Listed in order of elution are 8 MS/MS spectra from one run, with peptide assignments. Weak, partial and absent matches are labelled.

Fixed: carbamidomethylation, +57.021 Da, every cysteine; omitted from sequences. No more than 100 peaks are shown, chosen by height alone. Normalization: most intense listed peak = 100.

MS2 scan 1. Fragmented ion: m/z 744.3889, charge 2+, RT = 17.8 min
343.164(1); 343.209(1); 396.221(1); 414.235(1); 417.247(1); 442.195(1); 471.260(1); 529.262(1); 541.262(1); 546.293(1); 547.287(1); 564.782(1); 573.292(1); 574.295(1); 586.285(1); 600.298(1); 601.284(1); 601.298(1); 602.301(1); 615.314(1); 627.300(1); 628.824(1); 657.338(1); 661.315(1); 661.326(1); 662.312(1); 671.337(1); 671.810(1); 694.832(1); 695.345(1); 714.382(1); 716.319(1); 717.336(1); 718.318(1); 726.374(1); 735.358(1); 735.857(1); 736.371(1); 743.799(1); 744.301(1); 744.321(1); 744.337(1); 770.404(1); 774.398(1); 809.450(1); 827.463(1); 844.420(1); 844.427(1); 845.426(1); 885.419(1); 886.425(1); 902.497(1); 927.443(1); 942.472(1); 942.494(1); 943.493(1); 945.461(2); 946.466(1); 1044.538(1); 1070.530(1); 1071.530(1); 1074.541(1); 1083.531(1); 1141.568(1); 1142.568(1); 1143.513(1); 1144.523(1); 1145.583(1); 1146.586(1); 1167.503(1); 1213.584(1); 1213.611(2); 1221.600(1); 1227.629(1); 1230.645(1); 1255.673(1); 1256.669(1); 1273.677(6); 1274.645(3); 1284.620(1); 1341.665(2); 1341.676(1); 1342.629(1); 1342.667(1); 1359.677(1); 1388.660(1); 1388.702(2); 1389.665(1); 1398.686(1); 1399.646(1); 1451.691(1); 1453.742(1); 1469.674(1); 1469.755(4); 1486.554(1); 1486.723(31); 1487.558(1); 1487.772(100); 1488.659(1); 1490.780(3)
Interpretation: VDKAGDKIDEAAQK
Conf.: 90%
Not ruled out: none found
Elemental formula: C62H106N18O24; Mass error: +0.3 ppm; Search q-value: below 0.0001; Stretches of unproven order: none
Peak assignments: 396.221 b4-H2O, 414.235 b4, 417.247 y4, 471.260 b5, 529.262 y5-NH3, 546.293 y5, 564.782 y11-NH3^2, 573.292 y11^2, 586.285 b6, 628.824 y12-NH3^2, 661.315 y6, 671.337 b13^2, 714.382 b7, 774.398 y7, 809.450 b8-H2O, 827.463 b8, 902.497 y8, 942.494 b9, 1071.530 b10, 1074.541 y10, 1142.568 b11, 1145.583 y11, 1146.586 y11 13C, 1213.611 b12, 1255.673 y12-H2O, 1256.669 y12-H2O 13C, 1273.677 y12, 1341.665 b13, 1342.667 b13 13C, 1388.702 y13, 1487.772 precursor

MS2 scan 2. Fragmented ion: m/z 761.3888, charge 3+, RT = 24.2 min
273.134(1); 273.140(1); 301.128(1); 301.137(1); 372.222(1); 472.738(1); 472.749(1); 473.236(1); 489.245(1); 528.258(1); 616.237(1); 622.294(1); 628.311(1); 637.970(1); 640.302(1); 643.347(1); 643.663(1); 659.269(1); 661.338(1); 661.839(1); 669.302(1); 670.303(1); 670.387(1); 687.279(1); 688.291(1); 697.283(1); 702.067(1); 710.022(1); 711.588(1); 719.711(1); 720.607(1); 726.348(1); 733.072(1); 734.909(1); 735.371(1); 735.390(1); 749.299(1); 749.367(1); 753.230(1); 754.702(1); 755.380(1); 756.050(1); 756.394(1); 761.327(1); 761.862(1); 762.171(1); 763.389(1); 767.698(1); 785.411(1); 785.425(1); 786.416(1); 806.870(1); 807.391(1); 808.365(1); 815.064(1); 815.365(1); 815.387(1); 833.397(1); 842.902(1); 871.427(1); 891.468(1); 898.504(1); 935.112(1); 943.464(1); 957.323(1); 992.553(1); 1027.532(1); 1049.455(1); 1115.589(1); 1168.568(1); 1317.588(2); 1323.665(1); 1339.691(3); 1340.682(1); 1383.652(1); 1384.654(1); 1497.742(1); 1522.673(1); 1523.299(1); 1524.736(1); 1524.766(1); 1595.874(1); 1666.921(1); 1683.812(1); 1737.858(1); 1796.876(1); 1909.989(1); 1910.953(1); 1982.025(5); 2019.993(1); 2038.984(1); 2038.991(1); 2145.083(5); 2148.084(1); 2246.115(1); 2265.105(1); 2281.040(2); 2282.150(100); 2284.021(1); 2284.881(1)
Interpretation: HYAEDAKKPQSEIDAINQPK
Conf.: 90%
Not ruled out: none found
Elemental formula: C99H156N28O34; Mass error: +4.7 ppm; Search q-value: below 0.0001; Stretches of unproven order: A3-E4, P9-Q10, P19-K20
Peak assignments: 273.134 a2, 301.128 b2, 372.222 y3, 616.237 b5, 628.311 b11^2, 661.338 y12-H2O^2, 661.839 y12-H2O^2 13C, 670.387 y6, 687.279 b6, 749.367 b13^2, 755.380 precursor-H2O^3, 785.411 y7, 786.416 y7 13C, 815.365 b7, 833.397 b15-H2O^2, 891.468 y16^2, 898.504 y8, 943.464 b8, 1027.532 y9, 1168.568 b10, 1339.691 y12, 1497.742 b13, 1595.874 y14, 1666.921 y15, 1683.812 b15, 1796.876 b16, 1982.025 y18, 2038.984 b18, 2145.083 y19, 2282.150 precursor

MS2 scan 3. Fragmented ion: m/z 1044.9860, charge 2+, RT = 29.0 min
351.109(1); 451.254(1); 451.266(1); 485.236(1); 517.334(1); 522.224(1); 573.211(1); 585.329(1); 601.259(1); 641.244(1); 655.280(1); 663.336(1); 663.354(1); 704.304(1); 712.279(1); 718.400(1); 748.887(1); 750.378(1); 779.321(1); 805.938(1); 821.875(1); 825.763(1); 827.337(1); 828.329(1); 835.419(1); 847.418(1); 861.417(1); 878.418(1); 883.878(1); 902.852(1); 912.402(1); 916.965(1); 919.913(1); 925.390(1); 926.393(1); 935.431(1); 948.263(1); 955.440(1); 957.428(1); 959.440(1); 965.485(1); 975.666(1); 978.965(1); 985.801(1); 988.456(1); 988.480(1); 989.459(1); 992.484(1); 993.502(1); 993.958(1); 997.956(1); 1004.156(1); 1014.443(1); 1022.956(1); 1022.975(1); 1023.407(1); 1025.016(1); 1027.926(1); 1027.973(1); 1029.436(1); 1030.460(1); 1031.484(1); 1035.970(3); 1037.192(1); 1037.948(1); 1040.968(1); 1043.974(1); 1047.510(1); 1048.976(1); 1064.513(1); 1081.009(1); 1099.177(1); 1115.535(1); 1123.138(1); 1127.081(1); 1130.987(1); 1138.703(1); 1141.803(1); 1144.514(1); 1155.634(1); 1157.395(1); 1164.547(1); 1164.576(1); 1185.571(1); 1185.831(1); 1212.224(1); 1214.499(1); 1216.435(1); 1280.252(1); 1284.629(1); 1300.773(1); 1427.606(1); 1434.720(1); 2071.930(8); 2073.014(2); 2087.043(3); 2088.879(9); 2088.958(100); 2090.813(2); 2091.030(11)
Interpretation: NHTGNMGNVTANNTPDLYR
Conf.: 60%
Not ruled out: none found
Peak assignments: 451.266 y3, 663.354 y5, 712.279 b7, 861.417 y7-NH3, 925.390 b9, 926.393 b9 13C, 978.965 y18-H2O^2, 992.484 y8, 1035.970 precursor-H2O^2, 1164.576 y10, 1434.720 y13, 2088.958 precursor

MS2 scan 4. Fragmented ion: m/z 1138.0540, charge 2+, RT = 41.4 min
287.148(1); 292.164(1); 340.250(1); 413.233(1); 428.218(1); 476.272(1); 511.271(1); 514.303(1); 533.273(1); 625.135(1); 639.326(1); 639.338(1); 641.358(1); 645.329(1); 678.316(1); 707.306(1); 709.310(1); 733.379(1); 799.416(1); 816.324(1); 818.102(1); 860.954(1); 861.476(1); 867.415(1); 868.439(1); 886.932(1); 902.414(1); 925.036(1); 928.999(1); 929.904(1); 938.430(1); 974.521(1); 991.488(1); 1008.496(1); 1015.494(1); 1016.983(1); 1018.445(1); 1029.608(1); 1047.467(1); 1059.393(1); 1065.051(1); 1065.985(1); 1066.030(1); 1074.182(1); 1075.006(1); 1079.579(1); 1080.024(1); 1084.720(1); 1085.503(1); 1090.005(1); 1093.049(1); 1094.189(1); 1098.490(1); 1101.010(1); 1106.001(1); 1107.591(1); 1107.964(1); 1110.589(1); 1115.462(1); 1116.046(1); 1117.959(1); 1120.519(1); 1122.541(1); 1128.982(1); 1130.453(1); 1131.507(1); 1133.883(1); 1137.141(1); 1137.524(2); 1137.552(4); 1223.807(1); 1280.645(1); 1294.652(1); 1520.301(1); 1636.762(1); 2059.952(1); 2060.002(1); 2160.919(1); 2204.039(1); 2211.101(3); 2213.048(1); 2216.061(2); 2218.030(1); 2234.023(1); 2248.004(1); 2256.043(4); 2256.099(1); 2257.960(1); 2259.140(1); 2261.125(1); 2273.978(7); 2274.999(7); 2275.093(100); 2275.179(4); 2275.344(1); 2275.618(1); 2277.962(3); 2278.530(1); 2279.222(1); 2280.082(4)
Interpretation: M(ox)IHIQPSDVLEEGNGYSLEK
Conf.: 60%
Not ruled out: none found
Peak assignments: 476.272 y4, 511.271 b4, 639.326 b5, 639.338 y5, 867.415 y8, 938.430 b8, 991.488 b18-H2O^2, 1636.762 b15, 2275.093 precursor

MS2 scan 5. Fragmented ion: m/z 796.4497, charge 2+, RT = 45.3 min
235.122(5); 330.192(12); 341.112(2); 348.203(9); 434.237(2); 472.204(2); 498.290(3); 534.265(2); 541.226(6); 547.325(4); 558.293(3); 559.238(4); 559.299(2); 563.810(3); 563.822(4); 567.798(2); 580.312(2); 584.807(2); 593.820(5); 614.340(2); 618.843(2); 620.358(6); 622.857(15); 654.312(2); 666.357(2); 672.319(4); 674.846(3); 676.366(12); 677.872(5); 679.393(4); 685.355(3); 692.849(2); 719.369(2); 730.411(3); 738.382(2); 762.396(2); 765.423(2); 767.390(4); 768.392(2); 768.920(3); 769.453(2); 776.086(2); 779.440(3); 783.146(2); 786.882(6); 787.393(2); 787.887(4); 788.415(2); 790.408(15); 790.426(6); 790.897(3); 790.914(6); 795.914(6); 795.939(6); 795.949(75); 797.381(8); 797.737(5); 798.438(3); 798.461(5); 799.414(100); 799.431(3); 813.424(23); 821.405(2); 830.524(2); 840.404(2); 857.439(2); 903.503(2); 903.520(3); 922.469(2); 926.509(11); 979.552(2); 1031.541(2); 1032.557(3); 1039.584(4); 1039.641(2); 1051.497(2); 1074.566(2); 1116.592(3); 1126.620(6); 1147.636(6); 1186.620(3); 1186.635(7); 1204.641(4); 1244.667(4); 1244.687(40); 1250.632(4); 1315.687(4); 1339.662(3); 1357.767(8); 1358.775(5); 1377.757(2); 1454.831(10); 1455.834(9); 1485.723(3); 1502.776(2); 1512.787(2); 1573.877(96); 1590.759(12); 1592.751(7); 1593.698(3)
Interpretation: HPLPPFTLETALQK
Conf.: 99%
Not ruled out: none found
Elemental formula: C75H118N18O20; Mass error: +4.9 ppm; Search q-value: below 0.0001; Stretches of unproven order: P5-F6, T10-A11, L12-K14
Peak assignments: 235.122 b2, 330.192 b3-H2O, 348.203 b3, 558.293 b10-H2O^2, 593.820 b11-H2O^2, 614.340 y11-NH3^2, 622.857 y11^2, 679.393 y12^2, 685.355 PPFTLE internal, 790.426 b7, 903.503 b8, 903.520 y8, 1032.557 b9, 1147.636 y10, 1186.620 b11-H2O, 1204.641 b11, 1244.687 y11, 1357.767 y12, 1358.775 y12 13C, 1454.831 y13, 1455.834 y13 13C

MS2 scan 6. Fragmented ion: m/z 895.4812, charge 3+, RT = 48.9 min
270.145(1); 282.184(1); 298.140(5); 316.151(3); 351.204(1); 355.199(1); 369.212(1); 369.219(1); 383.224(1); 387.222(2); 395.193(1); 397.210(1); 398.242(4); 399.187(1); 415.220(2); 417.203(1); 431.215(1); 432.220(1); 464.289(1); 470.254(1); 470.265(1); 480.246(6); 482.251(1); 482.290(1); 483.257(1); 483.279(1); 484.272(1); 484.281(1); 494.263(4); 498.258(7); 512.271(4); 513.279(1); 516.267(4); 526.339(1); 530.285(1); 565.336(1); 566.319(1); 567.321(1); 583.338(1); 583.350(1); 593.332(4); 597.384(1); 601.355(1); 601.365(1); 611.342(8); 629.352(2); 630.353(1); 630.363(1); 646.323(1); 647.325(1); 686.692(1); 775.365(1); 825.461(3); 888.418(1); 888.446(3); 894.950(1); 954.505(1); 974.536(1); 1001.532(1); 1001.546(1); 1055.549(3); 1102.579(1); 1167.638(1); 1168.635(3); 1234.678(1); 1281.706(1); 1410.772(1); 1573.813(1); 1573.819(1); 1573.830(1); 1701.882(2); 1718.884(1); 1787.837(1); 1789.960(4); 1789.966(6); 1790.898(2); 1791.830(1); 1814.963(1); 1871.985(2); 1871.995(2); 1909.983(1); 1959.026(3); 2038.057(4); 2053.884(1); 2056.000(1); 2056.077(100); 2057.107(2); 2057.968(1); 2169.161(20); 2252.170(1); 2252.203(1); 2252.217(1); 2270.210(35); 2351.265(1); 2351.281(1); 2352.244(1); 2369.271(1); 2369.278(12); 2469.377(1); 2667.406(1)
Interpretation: ESVVTLPSGLQYEIITEGNGAKPGPK
Conf.: 90%
Not ruled out: none found
Elemental formula: C119H194N30O40; Mass error: +5.5 ppm; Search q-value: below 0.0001; Stretches of unproven order: E1-S2, E13-I14, G18-A21, P23-K26
Peak assignments: 298.140 b3-H2O, 316.151 b3, 355.199 LPSG internal, 387.222 a4, 397.210 b4-H2O, 398.242 y4, 415.220 b4, 483.257 PSGLQ internal, 498.258 b5-H2O, 516.267 b5, 526.339 y5, 601.355 a6, 611.342 b6-H2O, 629.352 b6, 630.353 b6 13C, 646.323 PSGLQY internal, 647.325 PSGLQY internal 13C, 825.461 y9, 954.505 y10, 1055.549 y11, 1168.635 y12, 1234.678 y24^2, 1410.772 y14, 1573.830 y15, 1701.882 y16, 1814.963 y17, 1871.985 y18, 1959.026 y19, 2038.057 y20-H2O, 2056.077 y20, 2169.161 y21, 2252.203 y22-H2O, 2270.210 y22, 2351.265 y23-H2O, 2369.278 y23

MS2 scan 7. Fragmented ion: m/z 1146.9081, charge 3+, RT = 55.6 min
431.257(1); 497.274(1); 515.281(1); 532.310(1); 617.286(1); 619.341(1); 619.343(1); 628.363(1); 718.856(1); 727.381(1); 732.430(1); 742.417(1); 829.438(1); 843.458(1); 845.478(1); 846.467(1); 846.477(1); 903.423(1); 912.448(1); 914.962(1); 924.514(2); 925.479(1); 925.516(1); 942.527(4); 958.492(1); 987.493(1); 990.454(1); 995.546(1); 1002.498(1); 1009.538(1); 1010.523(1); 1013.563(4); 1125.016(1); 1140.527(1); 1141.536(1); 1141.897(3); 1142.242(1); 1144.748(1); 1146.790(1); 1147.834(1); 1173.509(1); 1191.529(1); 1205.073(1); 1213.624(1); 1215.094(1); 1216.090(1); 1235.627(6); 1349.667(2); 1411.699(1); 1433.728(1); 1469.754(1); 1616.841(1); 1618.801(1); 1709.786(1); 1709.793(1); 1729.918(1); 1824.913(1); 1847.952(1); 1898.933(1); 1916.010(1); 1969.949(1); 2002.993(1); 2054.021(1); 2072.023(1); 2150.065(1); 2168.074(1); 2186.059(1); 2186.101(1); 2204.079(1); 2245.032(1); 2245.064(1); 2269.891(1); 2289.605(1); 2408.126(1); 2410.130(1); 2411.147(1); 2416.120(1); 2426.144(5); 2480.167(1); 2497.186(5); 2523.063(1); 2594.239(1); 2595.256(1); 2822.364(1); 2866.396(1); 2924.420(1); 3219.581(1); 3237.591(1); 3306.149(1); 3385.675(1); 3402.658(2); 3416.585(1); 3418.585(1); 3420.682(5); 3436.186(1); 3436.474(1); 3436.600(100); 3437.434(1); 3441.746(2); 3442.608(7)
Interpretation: ISNSILNTVAPNSSAFIDASSNPEYNLSTNIGK
Conf.: 60%
Not ruled out: none found
Peak assignments: 431.257 y4, 497.274 b5-H2O, 515.281 b5, 532.310 y5, 619.341 y6, 628.363 b6, 718.856 y13^2, 732.430 y7, 829.438 y8-NH3, 843.458 b8, 846.467 y8, 903.423 y17-NH3^2, 924.514 b9-H2O, 925.516 b9-H2O 13C, 942.527 b9, 995.546 b10-H2O, 1009.538 y9, 1013.563 b10, 1205.073 y23-NH3^2, 1235.627 y11, 1349.667 y12, 1469.754 b15, 1616.841 b16, 1709.793 y16, 1729.918 b17, 1969.949 y18, 2002.993 b20, 2072.023 b21-H2O, 2186.059 b22-H2O, 2204.079 b22, 2408.126 y23-H2O, 2426.144 y23, 2480.167 y24-NH3, 2497.186 y24, 2924.420 y28

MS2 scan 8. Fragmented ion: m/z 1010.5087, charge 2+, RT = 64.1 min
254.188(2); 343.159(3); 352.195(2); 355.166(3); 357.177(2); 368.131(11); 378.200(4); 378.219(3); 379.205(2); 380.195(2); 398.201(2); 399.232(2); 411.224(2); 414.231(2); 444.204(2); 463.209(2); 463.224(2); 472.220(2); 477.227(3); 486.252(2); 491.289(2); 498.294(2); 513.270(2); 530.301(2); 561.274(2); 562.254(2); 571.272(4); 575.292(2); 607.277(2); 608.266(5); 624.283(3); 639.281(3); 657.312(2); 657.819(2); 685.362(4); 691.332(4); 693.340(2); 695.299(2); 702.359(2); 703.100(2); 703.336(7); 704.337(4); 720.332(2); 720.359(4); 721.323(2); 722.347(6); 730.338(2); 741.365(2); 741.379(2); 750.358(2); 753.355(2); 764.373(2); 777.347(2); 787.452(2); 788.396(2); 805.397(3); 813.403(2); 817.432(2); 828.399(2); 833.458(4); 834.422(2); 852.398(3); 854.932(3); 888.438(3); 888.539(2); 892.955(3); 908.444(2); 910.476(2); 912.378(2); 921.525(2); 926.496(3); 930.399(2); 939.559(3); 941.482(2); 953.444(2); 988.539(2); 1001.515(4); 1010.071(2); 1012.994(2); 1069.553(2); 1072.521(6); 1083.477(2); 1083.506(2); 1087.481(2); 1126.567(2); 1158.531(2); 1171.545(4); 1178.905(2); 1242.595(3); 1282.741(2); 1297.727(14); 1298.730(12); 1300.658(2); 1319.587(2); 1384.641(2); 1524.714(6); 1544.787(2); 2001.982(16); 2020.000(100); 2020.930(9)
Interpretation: EKDAYILDMLSSYLSSGK
Conf.: 90%
Not ruled out: none found
Elemental formula: C89H142N20O31S; Mass error: +7.8 ppm; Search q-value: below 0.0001; Stretches of unproven order: E1-A4, S12-Y13, S15-K18
Peak assignments: 355.166 b3-H2O, 378.200 y4, 379.205 y4 13C, 444.204 b4, 491.289 y5, 607.277 b5, 702.359 b6-H2O, 703.336 b6-NH3, 704.337 b6-NH3 13C, 720.359 b6, 741.379 y7, 813.403 b14-NH3^2, 828.399 y8, 833.458 b7, 941.482 y9, 1001.515 precursor-H2O^2, 1072.521 y10, 1300.658 y12, 2020.000 precursor

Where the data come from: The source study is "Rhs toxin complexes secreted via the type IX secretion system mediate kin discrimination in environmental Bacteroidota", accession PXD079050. The material is from Chryseobacterium nematophagum. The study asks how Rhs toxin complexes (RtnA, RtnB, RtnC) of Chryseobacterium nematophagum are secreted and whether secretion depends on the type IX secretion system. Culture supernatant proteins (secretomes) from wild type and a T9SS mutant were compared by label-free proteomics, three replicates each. Sample conditions: material: culture supernatant (secreted proteins); time: overnight culture; extract: TCA precipitation. Proteins were proteolysed with trypsin. Acquisition instrument: timsTOF HT.